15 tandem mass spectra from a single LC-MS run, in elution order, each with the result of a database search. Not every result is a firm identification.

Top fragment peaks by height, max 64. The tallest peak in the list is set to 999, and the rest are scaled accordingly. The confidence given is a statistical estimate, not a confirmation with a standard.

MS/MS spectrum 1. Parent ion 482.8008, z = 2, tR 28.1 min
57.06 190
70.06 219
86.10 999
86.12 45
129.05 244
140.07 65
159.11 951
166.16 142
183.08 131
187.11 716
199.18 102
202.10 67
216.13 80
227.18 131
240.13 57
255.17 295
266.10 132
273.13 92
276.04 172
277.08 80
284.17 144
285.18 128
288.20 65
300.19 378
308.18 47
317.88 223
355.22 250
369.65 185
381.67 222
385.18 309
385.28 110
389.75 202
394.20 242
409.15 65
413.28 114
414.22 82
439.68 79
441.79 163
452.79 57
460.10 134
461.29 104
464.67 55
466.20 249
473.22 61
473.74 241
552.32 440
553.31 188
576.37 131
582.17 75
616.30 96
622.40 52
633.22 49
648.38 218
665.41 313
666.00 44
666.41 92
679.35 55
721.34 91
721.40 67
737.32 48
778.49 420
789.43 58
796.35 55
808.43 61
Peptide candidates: unassigned

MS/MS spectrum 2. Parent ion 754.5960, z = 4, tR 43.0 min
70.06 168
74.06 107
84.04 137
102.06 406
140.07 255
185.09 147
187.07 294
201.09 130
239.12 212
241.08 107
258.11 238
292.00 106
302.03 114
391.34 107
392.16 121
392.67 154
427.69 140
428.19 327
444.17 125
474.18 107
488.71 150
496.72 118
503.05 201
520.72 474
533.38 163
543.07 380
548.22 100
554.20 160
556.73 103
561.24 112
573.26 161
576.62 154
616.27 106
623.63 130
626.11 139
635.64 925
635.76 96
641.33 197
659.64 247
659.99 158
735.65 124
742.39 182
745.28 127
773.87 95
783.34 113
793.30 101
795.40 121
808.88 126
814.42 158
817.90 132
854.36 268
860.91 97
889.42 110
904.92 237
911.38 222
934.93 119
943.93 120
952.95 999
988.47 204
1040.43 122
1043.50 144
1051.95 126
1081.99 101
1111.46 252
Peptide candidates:
  THQEATDAGEAPSSSPALAEETATSGPQPR with a sodium ion in place of a proton (+21.982 Da); the site is not settled, 40%
Ion assignments:
m/z 952.95: y19^2
m/z 520.72: b10^2
m/z 102.06: Imm-E
m/z 854.36: b8
m/z 1111.46: b11
m/z 258.11: int(AGE)
m/z 911.38: b9
m/z 239.12: b2
m/z 988.47: y20^2
m/z 641.33: y6
m/z 742.39: y7
m/z 70.06: Imm-P
m/z 1043.50: y10
m/z 427.69: b8^2
m/z 84.04: Imm-E-H2O
m/z 808.88: y16-NH3^2
m/z 1040.43: b10
m/z 795.40: y8-H2O
m/z 392.16: b7^2
m/z 943.93: y19-H2O^2
m/z 783.34: b7
m/z 74.06: a1
m/z 860.91: y17^2
m/z 773.87: y15^2

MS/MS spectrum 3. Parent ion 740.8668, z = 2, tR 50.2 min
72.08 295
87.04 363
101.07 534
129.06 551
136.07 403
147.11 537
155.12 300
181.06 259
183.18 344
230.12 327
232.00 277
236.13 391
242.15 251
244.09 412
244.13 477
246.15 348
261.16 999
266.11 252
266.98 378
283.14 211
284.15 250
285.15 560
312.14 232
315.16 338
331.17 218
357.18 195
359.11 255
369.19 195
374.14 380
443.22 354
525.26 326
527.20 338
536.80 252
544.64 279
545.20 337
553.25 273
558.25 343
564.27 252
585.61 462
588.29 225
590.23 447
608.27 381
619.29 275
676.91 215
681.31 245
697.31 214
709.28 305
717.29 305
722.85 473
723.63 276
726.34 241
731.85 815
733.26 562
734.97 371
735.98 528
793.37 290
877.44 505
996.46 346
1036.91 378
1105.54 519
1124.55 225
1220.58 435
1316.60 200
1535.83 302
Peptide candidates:
  EVQNSLALVEDNK + a sodium ion in place of a proton (+21.982 Da) (site open), 90%
Ion assignments:
m/z 261.16: y2
m/z 731.85: prec-H2O^2
m/z 147.11: y1
m/z 101.07: Imm-Q
m/z 1105.54: b10
m/z 244.13: y2-NH3
m/z 1220.58: b11
m/z 608.27: y5-H2O
m/z 558.25: b5
m/z 527.20: y4
m/z 72.08: Imm-V
m/z 793.37: y7-NH3
m/z 1124.55: y10
m/z 1316.60: b12-H2O
m/z 357.18: b3

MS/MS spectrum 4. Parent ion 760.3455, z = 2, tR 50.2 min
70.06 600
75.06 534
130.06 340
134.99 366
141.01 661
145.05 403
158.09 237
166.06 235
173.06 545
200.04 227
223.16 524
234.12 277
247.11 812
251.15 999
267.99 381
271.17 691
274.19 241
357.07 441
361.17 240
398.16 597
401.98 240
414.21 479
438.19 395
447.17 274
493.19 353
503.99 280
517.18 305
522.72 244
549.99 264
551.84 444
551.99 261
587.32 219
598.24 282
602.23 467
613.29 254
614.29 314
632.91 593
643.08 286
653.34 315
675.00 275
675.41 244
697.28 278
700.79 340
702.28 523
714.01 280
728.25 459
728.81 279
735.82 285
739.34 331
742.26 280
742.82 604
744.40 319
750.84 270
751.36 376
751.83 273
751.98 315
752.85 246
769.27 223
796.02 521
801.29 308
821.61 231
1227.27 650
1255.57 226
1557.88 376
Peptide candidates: unidentified

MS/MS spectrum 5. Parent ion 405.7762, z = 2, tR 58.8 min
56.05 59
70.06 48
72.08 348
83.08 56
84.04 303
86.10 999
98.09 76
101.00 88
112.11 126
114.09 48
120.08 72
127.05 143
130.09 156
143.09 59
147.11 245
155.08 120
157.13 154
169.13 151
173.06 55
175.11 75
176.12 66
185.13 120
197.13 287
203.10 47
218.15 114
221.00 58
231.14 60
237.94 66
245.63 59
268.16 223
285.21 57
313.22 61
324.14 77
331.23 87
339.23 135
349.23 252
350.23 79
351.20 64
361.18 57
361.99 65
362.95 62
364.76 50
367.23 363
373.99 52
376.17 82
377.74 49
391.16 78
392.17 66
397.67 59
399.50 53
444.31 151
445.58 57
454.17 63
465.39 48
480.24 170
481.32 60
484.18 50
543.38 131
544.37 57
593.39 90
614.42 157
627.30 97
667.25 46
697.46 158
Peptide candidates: unassigned

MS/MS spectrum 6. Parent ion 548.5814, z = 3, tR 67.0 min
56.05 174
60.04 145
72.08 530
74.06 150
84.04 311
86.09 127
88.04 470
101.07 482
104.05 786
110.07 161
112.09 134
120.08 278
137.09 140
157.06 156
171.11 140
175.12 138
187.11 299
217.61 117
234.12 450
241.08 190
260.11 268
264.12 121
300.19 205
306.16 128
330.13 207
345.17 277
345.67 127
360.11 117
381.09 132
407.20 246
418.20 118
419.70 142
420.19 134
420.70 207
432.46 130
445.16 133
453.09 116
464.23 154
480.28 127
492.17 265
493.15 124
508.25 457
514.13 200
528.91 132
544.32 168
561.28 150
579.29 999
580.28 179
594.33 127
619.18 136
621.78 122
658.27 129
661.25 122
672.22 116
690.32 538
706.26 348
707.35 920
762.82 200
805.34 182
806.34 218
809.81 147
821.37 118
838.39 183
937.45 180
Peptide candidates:
  NFDDVDVMQATTMR with an M+1 precursor, 99%
Ion assignments:
m/z 579.29: y5
m/z 707.35: y6
m/z 104.05: Imm-M
m/z 690.32: y6-NH3
m/z 72.08: Imm-V
m/z 101.07: Imm-Q
m/z 88.04: Imm-D
m/z 508.25: y4
m/z 234.12: a2
m/z 706.26: b6
m/z 84.04: Imm-Q-NH3
m/z 120.08: Imm-F
m/z 345.17: y6-H2O^2
m/z 260.11: int(MQ)
m/z 492.17: b4
m/z 407.20: y3
m/z 806.34: b7 M+1
m/z 330.13: int(DDV)
m/z 838.39: y7
m/z 805.34: b7
m/z 937.45: y8
m/z 74.06: Imm-T
m/z 561.28: y5-H2O
m/z 419.70: y7^2
m/z 175.12: y1
m/z 112.09: Imm-R-NH3
m/z 445.16: int(DDVD)
m/z 306.16: y2
m/z 345.67: y6-NH3^2
m/z 821.37: y7-NH3
m/z 360.11: b3-NH3

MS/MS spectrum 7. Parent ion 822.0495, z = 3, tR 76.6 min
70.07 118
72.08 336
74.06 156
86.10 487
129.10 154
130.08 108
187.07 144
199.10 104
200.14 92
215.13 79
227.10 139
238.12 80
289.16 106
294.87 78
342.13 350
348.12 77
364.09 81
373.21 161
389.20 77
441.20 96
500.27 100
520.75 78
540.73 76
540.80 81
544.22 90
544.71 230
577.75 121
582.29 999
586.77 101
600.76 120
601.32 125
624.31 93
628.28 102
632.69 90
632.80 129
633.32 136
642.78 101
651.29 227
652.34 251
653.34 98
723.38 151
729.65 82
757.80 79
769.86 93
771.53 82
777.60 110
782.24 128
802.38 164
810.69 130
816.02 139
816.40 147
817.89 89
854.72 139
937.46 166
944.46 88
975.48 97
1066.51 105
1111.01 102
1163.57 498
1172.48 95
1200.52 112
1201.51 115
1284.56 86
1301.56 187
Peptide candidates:
  EGVTFHN(deam)GDELTPEDVAYSINR, 80%
Ion assignments:
m/z 582.29: y10^2
m/z 1163.57: y10
m/z 86.10: Imm-L/I
m/z 342.13: int(PED)
m/z 72.08: Imm-V
m/z 652.34: y5
m/z 651.29: b12^2
m/z 1301.56: b12
m/z 937.46: y8
m/z 802.38: y14-H2O^2
m/z 74.06: Imm-T
m/z 723.38: y6
m/z 187.07: b2
m/z 227.10: int(PE)
m/z 632.80: y11^2
m/z 600.76: b11^2
m/z 70.07: Imm-P
m/z 1201.51: b11 M+1
m/z 1200.52: b11
m/z 289.16: y2
m/z 1066.51: y9
m/z 642.78: b12-NH3^2
m/z 441.20: int(PEDV)
m/z 544.22: b10^2

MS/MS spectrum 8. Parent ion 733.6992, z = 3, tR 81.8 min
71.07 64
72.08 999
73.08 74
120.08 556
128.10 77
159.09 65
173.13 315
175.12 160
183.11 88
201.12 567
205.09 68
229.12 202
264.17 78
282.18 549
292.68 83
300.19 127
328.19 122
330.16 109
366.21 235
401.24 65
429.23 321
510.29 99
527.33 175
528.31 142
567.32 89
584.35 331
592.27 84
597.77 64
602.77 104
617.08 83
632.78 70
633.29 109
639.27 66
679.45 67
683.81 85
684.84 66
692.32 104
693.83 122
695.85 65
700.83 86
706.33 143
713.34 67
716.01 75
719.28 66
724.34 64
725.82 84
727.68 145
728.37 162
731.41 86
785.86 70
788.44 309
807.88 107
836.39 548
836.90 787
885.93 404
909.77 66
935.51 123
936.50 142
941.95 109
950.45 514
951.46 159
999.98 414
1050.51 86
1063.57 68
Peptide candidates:
  VTVEVGTQANDGAFGFGPAAIR + a sodium ion in place of a proton (+21.982 Da) (site open), 90%
Ion assignments:
m/z 72.08: Imm-V
m/z 836.90: y17^2 M+1
m/z 201.12: b2
m/z 120.08: Imm-F
m/z 282.18: b3-H2O
m/z 836.39: y17^2
m/z 950.45: y19^2
m/z 999.98: y20^2
m/z 885.93: y18^2
m/z 584.35: y6
m/z 429.23: b4
m/z 173.13: a2
m/z 788.44: y8
m/z 229.12: int(VE)
m/z 527.33: y5
m/z 175.12: y1
m/z 727.68: prec-H2O^3
m/z 528.31: b5
m/z 300.19: b3
m/z 935.51: y9
m/z 328.19: int(VEV)
m/z 330.16: int(TVE)
m/z 941.95: y19-NH3^2
m/z 807.88: y16^2
m/z 510.29: b5-H2O
m/z 183.11: b2-H2O
m/z 731.41: y7
m/z 1050.51: y21^2
m/z 592.27: y12-NH3^2
m/z 292.68: y6^2
m/z 264.17: y5^2
m/z 73.08: Imm-V M+1
m/z 205.09: int(FG)
m/z 1063.57: y11
m/z 401.24: a4

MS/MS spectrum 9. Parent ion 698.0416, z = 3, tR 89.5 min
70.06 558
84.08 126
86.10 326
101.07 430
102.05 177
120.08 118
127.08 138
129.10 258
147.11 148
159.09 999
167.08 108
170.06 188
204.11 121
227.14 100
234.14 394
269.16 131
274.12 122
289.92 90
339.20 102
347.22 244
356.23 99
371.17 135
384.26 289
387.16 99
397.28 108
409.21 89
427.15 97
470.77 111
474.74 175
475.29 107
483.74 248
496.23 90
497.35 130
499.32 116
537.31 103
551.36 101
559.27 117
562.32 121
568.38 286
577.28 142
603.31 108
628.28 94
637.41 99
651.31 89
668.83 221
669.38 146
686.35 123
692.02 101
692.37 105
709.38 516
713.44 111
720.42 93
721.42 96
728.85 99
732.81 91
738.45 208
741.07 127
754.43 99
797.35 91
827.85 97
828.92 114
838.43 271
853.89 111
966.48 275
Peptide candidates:
  VLK(carb)LASTPSWQEFSQISK, 60%
  (carb)-VLKLASTPSWQEFSQISK, 25%
The site of the modification is ambiguous.
Ion assignments (top candidate):
m/z 159.09: Imm-W
m/z 70.06: Imm-P
m/z 709.38: y6
m/z 101.07: Imm-Q
m/z 234.14: y2
m/z 86.10: Imm-L/I
m/z 384.26: b3
m/z 568.38: b5
m/z 966.48: y8
m/z 838.43: y7
m/z 129.10: y1-H2O
m/z 483.74: y8^2
m/z 347.22: y3
m/z 668.83: y11^2
m/z 738.45: b7-H2O
m/z 102.05: Imm-E
m/z 474.74: y8-H2O^2
m/z 147.11: y1
m/z 371.17: int(PSW)
m/z 497.35: b4
m/z 84.08: Imm-K-NH3
m/z 562.32: y5
m/z 120.08: Imm-F
m/z 470.77: b9^2
m/z 475.29: y4
m/z 692.37: b12^2
m/z 551.36: b5-NH3
m/z 637.41: b6-H2O
m/z 356.23: int(K(carb)LA)

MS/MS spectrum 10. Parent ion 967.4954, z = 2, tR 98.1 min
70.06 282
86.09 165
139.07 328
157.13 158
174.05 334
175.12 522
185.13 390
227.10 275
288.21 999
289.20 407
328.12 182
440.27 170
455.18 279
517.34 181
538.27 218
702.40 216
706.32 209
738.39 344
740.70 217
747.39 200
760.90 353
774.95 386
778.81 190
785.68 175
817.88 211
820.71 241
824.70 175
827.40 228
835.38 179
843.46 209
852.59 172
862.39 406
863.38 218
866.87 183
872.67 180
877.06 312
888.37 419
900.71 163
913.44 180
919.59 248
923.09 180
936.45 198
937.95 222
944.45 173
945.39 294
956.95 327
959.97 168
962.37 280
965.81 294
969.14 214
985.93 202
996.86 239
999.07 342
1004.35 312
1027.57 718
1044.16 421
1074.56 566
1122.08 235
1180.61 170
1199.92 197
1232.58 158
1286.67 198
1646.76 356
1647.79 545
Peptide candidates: unknown

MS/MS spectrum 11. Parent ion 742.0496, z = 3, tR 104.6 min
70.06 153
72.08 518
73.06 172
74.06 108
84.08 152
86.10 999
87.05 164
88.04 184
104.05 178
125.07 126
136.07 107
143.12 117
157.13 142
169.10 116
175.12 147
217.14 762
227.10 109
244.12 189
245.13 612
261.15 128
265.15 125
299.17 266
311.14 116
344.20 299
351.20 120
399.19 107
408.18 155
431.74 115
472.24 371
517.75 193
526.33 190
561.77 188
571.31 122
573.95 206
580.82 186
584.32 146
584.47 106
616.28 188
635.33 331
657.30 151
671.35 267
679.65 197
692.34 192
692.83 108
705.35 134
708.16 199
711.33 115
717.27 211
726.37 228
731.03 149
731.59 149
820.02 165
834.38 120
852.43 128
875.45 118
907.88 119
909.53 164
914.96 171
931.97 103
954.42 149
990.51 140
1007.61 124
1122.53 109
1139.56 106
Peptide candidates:
  MLVDDKLPELDNVASYVFR, 75%
Ion assignments:
m/z 86.10: Imm-L/I
m/z 217.14: a2
m/z 245.13: b2
m/z 72.08: Imm-V
m/z 472.24: int(DDKL)
m/z 635.33: b11^2
m/z 344.20: b3
m/z 671.35: y5
m/z 692.34: b12^2
m/z 88.04: Imm-D
m/z 104.05: Imm-M
m/z 70.06: Imm-P
m/z 84.08: Imm-K-NH3
m/z 175.12: y1
m/z 584.32: y4
m/z 990.51: y17^2
m/z 705.35: y12^2
m/z 136.07: Imm-Y
m/z 931.97: y16-H2O^2

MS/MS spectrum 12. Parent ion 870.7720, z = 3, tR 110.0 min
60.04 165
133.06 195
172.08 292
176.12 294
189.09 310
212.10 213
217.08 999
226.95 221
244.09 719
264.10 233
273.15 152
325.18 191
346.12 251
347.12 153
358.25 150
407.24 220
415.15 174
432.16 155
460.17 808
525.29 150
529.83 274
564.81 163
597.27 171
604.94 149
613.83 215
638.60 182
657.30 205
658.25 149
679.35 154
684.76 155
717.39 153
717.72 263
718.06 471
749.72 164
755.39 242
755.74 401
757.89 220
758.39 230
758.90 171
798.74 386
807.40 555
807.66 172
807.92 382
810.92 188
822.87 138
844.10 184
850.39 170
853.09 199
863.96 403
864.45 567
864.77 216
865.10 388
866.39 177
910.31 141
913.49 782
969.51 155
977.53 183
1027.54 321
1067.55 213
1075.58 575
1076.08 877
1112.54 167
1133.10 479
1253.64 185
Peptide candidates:
  SEENPVQ(deam)VLVSAVENAGPREETVR, 60%
  SEEN(deam)PVQVLVSAVENAGPREETVR, 20%
The site of the modification is ambiguous.
Ion assignments (top candidate):
m/z 217.08: b2
m/z 1076.08: y20^2
m/z 460.17: b4
m/z 913.49: y17^2
m/z 244.09: int(EN)
m/z 864.45: y16^2 M+1
m/z 807.40: y15^2
m/z 1133.10: y21^2
m/z 863.96: y16^2
m/z 865.10: prec-NH3^3
m/z 798.74: y22^3
m/z 1027.54: y19^2
m/z 189.09: a2
m/z 346.12: b3
m/z 758.39: y14^2 M+1
m/z 757.89: y14^2
m/z 864.77: prec-H2O^3
m/z 1067.55: y20-NH3^2
m/z 1253.64: y23-NH3^2
m/z 866.39: b8-H2O
m/z 60.04: a1
m/z 969.51: y18-NH3^2

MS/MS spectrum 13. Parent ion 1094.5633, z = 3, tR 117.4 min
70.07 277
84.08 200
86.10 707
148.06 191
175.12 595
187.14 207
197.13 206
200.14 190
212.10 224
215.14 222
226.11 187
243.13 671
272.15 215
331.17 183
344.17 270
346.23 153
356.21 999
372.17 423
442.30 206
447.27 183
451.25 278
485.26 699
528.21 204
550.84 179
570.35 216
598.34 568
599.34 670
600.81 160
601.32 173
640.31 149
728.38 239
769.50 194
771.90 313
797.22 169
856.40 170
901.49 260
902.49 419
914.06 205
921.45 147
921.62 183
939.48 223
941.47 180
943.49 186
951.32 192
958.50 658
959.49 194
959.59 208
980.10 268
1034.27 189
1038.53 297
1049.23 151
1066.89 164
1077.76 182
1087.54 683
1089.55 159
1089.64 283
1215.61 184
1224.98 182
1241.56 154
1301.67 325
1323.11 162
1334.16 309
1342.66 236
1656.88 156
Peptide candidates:
  IEIEIPDEVSAEVSNLELTIEGPNGSVTK(carb)R, 25%
Ion assignments:
m/z 356.21: b3
m/z 86.10: Imm-L/I
m/z 485.26: b4
m/z 1087.54: y10
m/z 243.13: b2
m/z 958.50: y9
m/z 175.12: y1
m/z 598.34: b5
m/z 372.17: int(EIE)
m/z 1301.67: y12
m/z 1334.16: y25-NH3^2
m/z 1038.53: b9
m/z 451.25: y8^2
m/z 70.07: Imm-P
m/z 901.49: y8
m/z 1342.66: y25^2
m/z 215.14: a2
m/z 570.35: a5
m/z 447.27: y3
m/z 941.47: y9-NH3
m/z 600.81: y11^2
m/z 1656.88: y15
m/z 921.45: b8-H2O

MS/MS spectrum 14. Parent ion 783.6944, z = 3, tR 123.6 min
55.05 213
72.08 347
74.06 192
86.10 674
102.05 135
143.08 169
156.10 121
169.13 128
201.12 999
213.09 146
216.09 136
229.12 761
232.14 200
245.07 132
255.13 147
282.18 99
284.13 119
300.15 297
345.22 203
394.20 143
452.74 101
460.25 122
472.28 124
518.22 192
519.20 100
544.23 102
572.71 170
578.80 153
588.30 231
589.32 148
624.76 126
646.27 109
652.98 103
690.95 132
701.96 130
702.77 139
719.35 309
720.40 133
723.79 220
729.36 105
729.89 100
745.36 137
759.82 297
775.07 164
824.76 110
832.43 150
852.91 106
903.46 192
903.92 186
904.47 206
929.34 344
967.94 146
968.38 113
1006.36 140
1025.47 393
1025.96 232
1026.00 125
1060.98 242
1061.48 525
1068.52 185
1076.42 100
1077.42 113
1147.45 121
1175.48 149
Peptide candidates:
  DLADETDFFVAEAALMQDIGR with a sodium ion in place of a proton (+21.982 Da); the site is not settled, 90%
Ion assignments:
m/z 201.12: a2
m/z 229.12: b2
m/z 86.10: Imm-L/I
m/z 1061.48: y19^2 M+1
m/z 1025.47: y18^2
m/z 72.08: Imm-V
m/z 929.34: b8
m/z 719.35: y6
m/z 300.15: b3
m/z 1060.98: y19^2
m/z 588.30: y5
m/z 904.47: y8 M+1
m/z 345.22: y3
m/z 232.14: y2
m/z 903.46: y8
m/z 74.06: Imm-T
m/z 143.08: int(AA)
m/z 578.80: y11-H2O^2
m/z 832.43: y7
m/z 1175.48: b10
m/z 967.94: y17^2
m/z 102.05: Imm-E
m/z 460.25: y4
m/z 1077.42: b9 M+1
m/z 852.91: y15^2
m/z 544.23: b5
m/z 1076.42: b9

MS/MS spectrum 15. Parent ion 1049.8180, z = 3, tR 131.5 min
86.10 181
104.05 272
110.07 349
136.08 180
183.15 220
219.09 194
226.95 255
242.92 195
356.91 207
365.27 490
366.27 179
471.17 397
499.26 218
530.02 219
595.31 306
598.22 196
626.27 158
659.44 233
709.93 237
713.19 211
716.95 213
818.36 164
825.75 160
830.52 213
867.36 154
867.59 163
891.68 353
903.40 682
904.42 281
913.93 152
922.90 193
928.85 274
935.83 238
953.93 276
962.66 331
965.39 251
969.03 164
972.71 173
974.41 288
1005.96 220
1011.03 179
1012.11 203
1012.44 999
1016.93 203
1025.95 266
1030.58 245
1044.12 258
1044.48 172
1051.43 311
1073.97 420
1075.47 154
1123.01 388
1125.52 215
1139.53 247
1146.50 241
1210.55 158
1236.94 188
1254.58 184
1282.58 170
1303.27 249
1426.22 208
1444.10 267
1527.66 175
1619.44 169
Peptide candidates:
  LPEDEIDSVVGVVENFEDHVPEWMANR with a sodium ion in place of a proton (+21.982 Da) (unlocalised), 40%
Ion assignments:
m/z 903.40: y7
m/z 1123.01: b20^2
m/z 110.07: Imm-H
m/z 104.05: Imm-M
m/z 1025.95: y17^2
m/z 1044.12: prec-NH3^3
m/z 1139.53: y9
m/z 183.15: a2
m/z 1012.11: y26^3
m/z 1016.93: y17-H2O^2
m/z 1254.58: y10
m/z 86.10: Imm-L/I
m/z 1282.58: y22^2
m/z 1075.47: y18^2

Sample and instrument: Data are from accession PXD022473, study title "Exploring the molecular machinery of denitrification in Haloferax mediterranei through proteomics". Sample species: Haloferax mediterranei ATCC 33500. Sample details: strain: R-4 (ATCC 33500); material: membrane fraction (detergent micelles); genotype: wild type; treatment: anaerobic with 50 mM nitrate (denitrifying); time: 6 days anaerobic incubation; medium: 20% salt water with 0.5% yeast extract; extract: Triton X-100 solubilised membrane proteins; method: reversed-phase peptide LC, positive ESI QTOF, Auto MS/MS. Peptides were produced with trypsin as the protease. These are CID spectra.